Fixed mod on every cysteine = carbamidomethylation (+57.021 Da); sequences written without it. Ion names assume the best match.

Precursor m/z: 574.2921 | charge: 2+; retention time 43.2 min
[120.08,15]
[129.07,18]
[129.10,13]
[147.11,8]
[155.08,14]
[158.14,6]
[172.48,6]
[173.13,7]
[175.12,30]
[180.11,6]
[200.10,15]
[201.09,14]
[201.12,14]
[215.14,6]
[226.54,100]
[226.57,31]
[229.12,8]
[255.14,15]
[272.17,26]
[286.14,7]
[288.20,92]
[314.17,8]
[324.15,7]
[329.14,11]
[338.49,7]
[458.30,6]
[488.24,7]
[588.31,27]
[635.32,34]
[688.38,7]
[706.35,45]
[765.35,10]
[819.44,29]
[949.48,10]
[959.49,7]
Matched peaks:
175.12,y1 +R
272.17,y2 +P
635.32,y5 +FSE
706.35,y6 +A
819.44,y7 +L
129.07,b2 +AG
200.10,b3 +A
329.14,b4 +E
255.14,y2-NH3
314.17,int. AEL
120.08,imm(F)
Rank 1: AGAELAFSEPR, probability 0.99
Mods: none | Elemental formula: C50H78N14O17 | Calculated monoisotopic mass: 1146.5669 Da | Error: +2.4 ppm | Intensity explained: 37% | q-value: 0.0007 | Observed mass: 1146.570 Da

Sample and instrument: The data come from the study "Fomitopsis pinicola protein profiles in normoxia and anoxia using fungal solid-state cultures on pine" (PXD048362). Derived from Fomitopsis pinicola. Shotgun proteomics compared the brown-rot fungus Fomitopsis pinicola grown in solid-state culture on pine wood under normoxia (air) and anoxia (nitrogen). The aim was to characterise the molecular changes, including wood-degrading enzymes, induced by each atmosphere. The digesting enzyme was trypsin. The peptides were measured on Orbitrap Exploris 480.